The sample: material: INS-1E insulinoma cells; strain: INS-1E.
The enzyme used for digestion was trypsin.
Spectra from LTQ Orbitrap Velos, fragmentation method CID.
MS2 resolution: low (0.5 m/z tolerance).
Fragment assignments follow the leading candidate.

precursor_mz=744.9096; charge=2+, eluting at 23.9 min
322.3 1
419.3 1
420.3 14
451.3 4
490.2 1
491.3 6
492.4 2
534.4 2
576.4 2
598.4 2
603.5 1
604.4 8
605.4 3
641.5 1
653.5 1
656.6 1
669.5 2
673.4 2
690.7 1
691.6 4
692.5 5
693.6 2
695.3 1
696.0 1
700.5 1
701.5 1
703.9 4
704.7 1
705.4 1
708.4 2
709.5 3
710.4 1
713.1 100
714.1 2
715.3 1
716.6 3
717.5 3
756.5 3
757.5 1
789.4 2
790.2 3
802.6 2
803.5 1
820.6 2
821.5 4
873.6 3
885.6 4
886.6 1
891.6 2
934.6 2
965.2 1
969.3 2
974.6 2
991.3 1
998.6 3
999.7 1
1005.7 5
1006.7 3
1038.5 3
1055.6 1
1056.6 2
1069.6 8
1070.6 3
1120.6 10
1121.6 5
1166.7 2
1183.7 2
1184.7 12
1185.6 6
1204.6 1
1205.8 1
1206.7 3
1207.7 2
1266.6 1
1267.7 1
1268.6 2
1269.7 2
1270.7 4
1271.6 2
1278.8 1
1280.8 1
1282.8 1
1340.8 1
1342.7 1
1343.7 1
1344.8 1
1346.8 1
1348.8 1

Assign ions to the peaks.
b1+ (420.3) | y7+ (1069.6) | b3+ (604.4) | b2+ (491.3) | y5+ (885.6) | y1+ (451.3) | b3+ isotope (605.4) | y4+ (756.5) | y7+ isotope (1070.6) | b7+ (1038.5) | b6-H2O+ (873.6) | y6+ (998.6) | b5+ (820.6) | b6+ (891.6) | a3+ (576.4) | b2+ isotope (492.4) | y4+ isotope (757.5) | y6+ isotope (999.7) | y5+ isotope (886.6)

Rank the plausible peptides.
#1 [iTRAQ8plex]-DALESAM[Oxidation]K[iTRAQ8plex] 0.99

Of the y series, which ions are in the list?
y1, y4, y5, y6 and y7.

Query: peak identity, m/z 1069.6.
The ion observed at m/z 1069.6 is y7+. It represents the last 7 residues (ALESAMK), charge 1+.

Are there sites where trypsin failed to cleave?
None present.

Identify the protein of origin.
Protein transport protein sec16 (Sec16a, A0A8I5ZTA3, Rattus norvegicus), residues 1635 to 1642 (other genes whose proteins hold it: 1).